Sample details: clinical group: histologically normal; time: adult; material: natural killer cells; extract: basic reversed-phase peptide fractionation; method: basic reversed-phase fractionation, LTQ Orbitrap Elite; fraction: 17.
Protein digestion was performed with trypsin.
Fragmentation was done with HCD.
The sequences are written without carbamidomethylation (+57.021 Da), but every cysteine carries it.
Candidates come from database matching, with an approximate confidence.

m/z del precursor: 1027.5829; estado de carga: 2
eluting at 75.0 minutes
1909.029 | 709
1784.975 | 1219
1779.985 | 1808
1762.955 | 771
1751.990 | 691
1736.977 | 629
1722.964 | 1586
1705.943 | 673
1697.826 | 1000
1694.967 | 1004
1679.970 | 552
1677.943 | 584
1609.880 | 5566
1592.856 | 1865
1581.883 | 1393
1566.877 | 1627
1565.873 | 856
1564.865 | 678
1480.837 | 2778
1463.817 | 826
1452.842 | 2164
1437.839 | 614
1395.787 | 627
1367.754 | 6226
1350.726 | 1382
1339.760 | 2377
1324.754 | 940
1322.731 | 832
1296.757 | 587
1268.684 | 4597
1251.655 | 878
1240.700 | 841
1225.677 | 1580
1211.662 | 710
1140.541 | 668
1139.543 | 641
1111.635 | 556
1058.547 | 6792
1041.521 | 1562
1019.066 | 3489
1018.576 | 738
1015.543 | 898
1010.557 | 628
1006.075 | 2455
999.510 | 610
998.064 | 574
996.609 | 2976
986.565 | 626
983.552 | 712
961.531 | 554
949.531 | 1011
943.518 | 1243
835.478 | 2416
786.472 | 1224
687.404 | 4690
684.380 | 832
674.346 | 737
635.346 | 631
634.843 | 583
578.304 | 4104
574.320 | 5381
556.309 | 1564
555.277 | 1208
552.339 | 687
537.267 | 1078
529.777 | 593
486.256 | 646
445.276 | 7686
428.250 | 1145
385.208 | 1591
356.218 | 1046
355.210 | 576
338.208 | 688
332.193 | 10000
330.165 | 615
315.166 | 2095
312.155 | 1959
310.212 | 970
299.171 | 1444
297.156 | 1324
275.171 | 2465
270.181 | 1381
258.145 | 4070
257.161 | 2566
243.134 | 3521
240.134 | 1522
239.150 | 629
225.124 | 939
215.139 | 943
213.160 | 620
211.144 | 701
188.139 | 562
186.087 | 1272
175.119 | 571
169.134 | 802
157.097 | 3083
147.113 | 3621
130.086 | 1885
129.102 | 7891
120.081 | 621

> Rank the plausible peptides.
(+43.01)-IIDTSLTRDPLVIELGQK 0.99

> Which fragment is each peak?
a1 (129.102), y1-17 (130.086), y1 (147.113), b1 (157.097), int. GQ (186.087), int. PL (211.144), int. LV (213.160), int. LT (215.139), int. IE-18 (225.124), int. IE (243.134), y2-18 (257.161), y2-17 (258.145), b2 (270.181), y2 (275.171), int. LGQ (299.171), int. PLV (310.212), int. IDT-18 (312.155), y3-17 (315.166), int. IDT (330.165), y3 (332.193), int. IEL-18 (338.208), int. IEL (356.218), b3 (385.208), y4-17 (428.250), y4 (445.276), b4 (486.256), b9(2+) (529.777), int. PLVIE (552.339), b5-18 (555.277), y5-18 (556.309), y5 (574.320), b10(2+) (578.304), b11(2+) (634.843), b11(2+)+i (635.346), b12(2+) (684.380), y6 (687.404), y7 (786.472), y15(2+) (835.478), b8 (943.518), y17(2+) (949.531), y9 (996.609), precursor-18(2+) (1018.576), precursor-17(2+) (1019.066), b9-17 (1041.521), b9 (1058.547), y10 (1111.635), b11-17 (1251.655), b11 (1268.684), a12 (1339.760), b12-17 (1350.726), b12 (1367.754), a13 (1452.842), b13-17 (1463.817), b13 (1480.837), a14 (1581.883), b14-17 (1592.856), b14 (1609.880), a15 (1694.967), b15-17 (1705.943), b15 (1722.964), a16 (1751.990), b16-17 (1762.955), b16 (1779.985), y16 (1784.975)

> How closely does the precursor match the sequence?
The m/z calculates to 1027.5782, so the error is +4.5 ppm.

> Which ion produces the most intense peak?
The peak at m/z 332.193 is the ion y3, which here means the last 3 residues (GQK), charge 1+.